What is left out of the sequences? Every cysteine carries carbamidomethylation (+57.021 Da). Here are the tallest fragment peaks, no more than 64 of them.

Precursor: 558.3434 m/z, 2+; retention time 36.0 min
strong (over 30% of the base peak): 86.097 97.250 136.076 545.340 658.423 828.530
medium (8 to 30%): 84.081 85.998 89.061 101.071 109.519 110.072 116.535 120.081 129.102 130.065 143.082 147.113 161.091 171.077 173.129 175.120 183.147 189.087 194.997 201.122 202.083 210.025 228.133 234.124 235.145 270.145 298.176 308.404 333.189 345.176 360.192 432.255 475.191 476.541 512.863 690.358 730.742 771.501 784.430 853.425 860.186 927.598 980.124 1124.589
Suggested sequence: STVGIILVTGR - almost certain, 99%
PTMs: none; Molecular formula: C49H90N14O15; Precursor error: +1.1 ppm; Explained intensity: 49%; Bonds covered: 8 of 10; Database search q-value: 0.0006; Observed mass: 1114.672 Da; Order not fixed by the main ion series: S1-T2, T9-G10
Annotation:
m/z 175.120: y1
m/z 333.189: y3
m/z 432.255: y4
m/z 545.340: y5
m/z 658.423: y6
m/z 771.501: y7
m/z 828.530: y8
m/z 927.598: y9
m/z 189.087: b2
m/z 345.176: b4
m/z 171.077: b2-H2O
m/z 270.145: b3-H2O
m/z 161.091: a2
m/z 173.129: int(TV-CO)
m/z 201.122: int(TV)
m/z 86.097: L/I immonium

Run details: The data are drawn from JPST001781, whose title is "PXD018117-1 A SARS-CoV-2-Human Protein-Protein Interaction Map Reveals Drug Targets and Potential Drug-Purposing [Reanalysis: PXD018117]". The protein sample was treated with trypsin for digestion. Note that the instrument was Q Exactive Plus.